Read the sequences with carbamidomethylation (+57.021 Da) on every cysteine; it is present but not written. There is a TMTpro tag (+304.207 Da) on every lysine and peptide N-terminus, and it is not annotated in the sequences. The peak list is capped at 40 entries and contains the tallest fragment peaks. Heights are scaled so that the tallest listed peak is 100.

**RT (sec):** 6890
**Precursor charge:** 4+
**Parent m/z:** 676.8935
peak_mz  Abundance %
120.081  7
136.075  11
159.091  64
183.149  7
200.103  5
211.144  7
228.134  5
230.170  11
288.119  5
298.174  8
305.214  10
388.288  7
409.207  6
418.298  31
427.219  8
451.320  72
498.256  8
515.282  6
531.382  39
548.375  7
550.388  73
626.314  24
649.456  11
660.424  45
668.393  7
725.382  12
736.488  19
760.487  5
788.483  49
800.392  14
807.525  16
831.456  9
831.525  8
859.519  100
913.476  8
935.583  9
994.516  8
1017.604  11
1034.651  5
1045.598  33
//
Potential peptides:
1) LLEQAWPLSEAQVQASVVK 0.99
Mods: only the fixed ones
Calculated mass: 2703.5456 Da
Precursor error: -0.3 ppm
Bonds covered: 13 of 18
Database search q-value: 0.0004
Protein: Treacle protein (Tcof1, O08784)
Protein positions: 1143-1161
Neutral mass: 2703.545 Da
Order taken from the database: P7-Q12
Labelled peaks:
| m/z | ion |
|---|---|
| 451.320 | y1 |
| 550.388 | y2 |
| 649.456 | y3 |
| 736.488 | y4 |
| 807.525 | y5 |
| 935.583 | y6 |
| 1034.651 | y7 |
| 418.298 | b1 |
| 531.382 | b2 |
| 660.424 | b3 |
| 788.483 | b4 |
| 859.519 | b5 |
| 1045.598 | b6 |
| 760.487 | a4 |
| 831.525 | a5 |
| 1017.604 | a6 |
| 183.149 | internal PL-CO |
| 200.103 | internal QA |
| 211.144 | internal PL |
| 228.134 | internal QV |
| 288.119 | internal SEA |
| 298.174 | internal PLS |
| 427.219 | internal PLSE |
| 498.256 | internal PLSEA |
| 626.314 | internal PLSEAQ |
| 159.091 | W immonium |
| 305.214 | intact tag |

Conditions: The material is from Mus musculus. Digestion was done with trypsin. The instrument was Orbitrap Fusion Lumos.